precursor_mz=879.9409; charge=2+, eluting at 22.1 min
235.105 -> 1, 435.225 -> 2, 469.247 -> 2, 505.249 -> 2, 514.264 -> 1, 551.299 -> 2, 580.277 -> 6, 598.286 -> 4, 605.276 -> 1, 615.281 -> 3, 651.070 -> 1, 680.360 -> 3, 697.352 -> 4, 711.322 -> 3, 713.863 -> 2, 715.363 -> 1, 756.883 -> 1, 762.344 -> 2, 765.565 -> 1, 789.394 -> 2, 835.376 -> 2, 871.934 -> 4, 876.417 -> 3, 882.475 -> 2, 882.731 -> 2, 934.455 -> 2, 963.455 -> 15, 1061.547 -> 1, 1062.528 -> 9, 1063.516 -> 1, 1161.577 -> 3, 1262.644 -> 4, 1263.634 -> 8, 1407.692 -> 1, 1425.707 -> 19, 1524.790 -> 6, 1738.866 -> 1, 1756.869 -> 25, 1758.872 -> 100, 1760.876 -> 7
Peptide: YAVYTVVSSHEQFTK
P(correct): 99%
Modified residues: none; Chemical formula: C81H119N19O25; Theoretical neutral mass: 1757.8625 Da; Matched intensity: 68%; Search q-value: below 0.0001; Organism: Homo sapiens; Stretches of unproven order: Y1-A2, H10-K15
What each peak is:
235.105 -> 1 b2, 435.225 -> 2 AVYT internal, 469.247 -> 2 none, 505.249 -> 2 none, 514.264 -> 1 none, 551.299 -> 2 none, 580.277 -> 6 b5-H2O, 598.286 -> 4 b5, 605.276 -> 1 none, 615.281 -> 3 none, 651.070 -> 1 none, 680.360 -> 3 none, 697.352 -> 4 b6, 711.322 -> 3 none, 713.863 -> 2 none, 715.363 -> 1 none, 756.883 -> 1 none, 762.344 -> 2 none, 765.565 -> 1 none, 789.394 -> 2 y6, 835.376 -> 2 none, 871.934 -> 4 none, 876.417 -> 3 y7, 882.475 -> 2 none, 882.731 -> 2 none, 934.455 -> 2 none, 963.455 -> 15 y8, 1061.547 -> 1 none, 1062.528 -> 9 y9, 1063.516 -> 1 none, 1161.577 -> 3 y10, 1262.644 -> 4 y11, 1263.634 -> 8 none, 1407.692 -> 1 y12-H2O, 1425.707 -> 19 y12, 1524.790 -> 6 y13, 1738.866 -> 1 none, 1756.869 -> 25 none, 1758.872 -> 100 p, 1760.876 -> 7 none

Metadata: The sample was prepared from Homo sapiens. Digestion: trypsin. The mass spectrometer was maXis.